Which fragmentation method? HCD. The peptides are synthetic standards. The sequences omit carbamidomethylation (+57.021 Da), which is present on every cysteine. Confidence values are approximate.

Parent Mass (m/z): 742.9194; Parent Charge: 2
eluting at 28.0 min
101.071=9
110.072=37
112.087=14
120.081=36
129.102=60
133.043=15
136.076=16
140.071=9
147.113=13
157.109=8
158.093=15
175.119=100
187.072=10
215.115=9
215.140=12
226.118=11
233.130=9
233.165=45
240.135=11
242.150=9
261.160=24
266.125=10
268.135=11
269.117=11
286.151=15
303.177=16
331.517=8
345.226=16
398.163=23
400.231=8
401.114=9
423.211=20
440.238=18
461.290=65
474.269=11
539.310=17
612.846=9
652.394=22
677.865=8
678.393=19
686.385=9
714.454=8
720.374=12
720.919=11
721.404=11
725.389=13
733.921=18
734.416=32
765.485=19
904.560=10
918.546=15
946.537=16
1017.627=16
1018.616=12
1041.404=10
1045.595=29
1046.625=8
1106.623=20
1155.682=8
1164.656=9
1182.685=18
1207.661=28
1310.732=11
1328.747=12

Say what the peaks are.
175.12 [y_1 +R] | 303.18 [y_2 +Q] | 440.24 [y_3 +H] | 539.31 [y_4 +V] | 652.39 [y_5 +L] | 765.49 [y_6 +L] | 461.29 [y_7^2 +R] | 612.85 [y_10^2 +TSD] | 686.39 [y_11^2 +F] | 261.16 [b_2 +IF] | 720.37 [b_6] | 946.54 [b_8 +LL] | 1045.60 [b_9 +V] | 1182.69 [b_10 +H] | 1310.73 [b_11 +Q] | 157.11 [y_1-H2O] | 158.09 [y_1-NH3] | 286.15 [y_2-NH3] | 423.21 [y_3-NH3] | 904.56 [y_7-NH3] | 1106.62 [y_9-NH3] | 1207.66 [y_10-NH3] | 677.87 [y_11-NH3^2] | 1164.66 [b_10-H2O] | 233.17 [a_2] | 918.55 [a_8] | 733.92 [precursor-H2O^2] | 734.42 [precursor-NH3^2] | 266.13 [int HQ] | 101.07 [immonium Q] | 110.07 [immonium H] | 112.09 [immonium R-NH3] | 120.08 [immonium F]

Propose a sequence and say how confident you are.
IFTSDRLLVHQR
Reliability: very high, 99%
Runners-up: n/a

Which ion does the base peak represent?
At m/z 175.119 the ion is y_1, which denotes the last residue (R), charge 1+.

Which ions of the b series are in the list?
b2, b6, b8, b9, b10 and b11.

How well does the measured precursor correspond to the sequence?
Referenced to the computed m/z of 742.9202, the error is -1.1 ppm.

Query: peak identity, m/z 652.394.
What appears at m/z 652.394 is y_5, namely the last 5 residues (LVHQR), charge 1+.